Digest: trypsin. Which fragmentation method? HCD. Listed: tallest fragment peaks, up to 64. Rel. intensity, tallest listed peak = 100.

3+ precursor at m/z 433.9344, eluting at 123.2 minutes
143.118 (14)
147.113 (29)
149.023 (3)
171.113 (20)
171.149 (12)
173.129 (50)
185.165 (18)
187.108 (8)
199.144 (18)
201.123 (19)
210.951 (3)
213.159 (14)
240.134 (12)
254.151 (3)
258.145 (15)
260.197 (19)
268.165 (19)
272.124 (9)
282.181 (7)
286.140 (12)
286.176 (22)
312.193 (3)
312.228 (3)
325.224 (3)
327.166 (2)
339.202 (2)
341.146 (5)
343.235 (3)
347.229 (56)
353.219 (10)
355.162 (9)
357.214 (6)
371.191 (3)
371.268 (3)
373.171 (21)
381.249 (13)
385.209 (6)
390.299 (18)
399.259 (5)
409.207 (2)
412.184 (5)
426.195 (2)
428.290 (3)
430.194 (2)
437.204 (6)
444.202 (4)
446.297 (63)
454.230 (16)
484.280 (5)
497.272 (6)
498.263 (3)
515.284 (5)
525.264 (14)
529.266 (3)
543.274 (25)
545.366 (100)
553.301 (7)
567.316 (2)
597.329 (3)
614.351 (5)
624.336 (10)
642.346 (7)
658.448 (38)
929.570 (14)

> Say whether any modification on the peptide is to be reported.
The answer is no.

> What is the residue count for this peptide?
13 residues long.

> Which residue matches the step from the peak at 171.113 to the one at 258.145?
The spacing of 87.032 matches serine (S), whose residue mass is 87.032.

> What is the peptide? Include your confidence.
VASIGDVIVVSIK
Match confidence: very high, 99%

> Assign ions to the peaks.
147.113 -> y1, 260.197 -> y2, 347.229 -> y3, 446.297 -> y4, 545.366 -> y5, 658.448 -> y6, 929.570 -> y9, 171.113 -> b2, 258.145 -> b3, 543.274 -> b6, 642.346 -> b7, 428.290 -> y4-H2O, 240.134 -> b3-H2O, 353.219 -> b4-H2O, 525.264 -> b6-H2O, 624.336 -> b7-H2O, 143.118 -> a2, 515.284 -> a6, 614.351 -> a7, 171.149 -> int(VV-CO), 173.129 -> int(SI-CO), 185.165 -> int(VI-CO), 187.108 -> int(VS), 199.144 -> int(VV), 201.123 -> int(SI), 213.159 -> int(VI), 268.165 -> int(VVS-H2O), 272.124 -> int(GDV), 286.140 -> int(IGD), 286.176 -> int(VVS), 312.228 -> int(VIV), 373.171 -> int(SIGD), 385.209 -> int(IGDV), 399.259 -> int(IVVS)

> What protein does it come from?
Large ribosomal subunit protein uL14 (rplN, Q6MJ24, Bdellovibrio bacteriovorus), residues 32 to 44.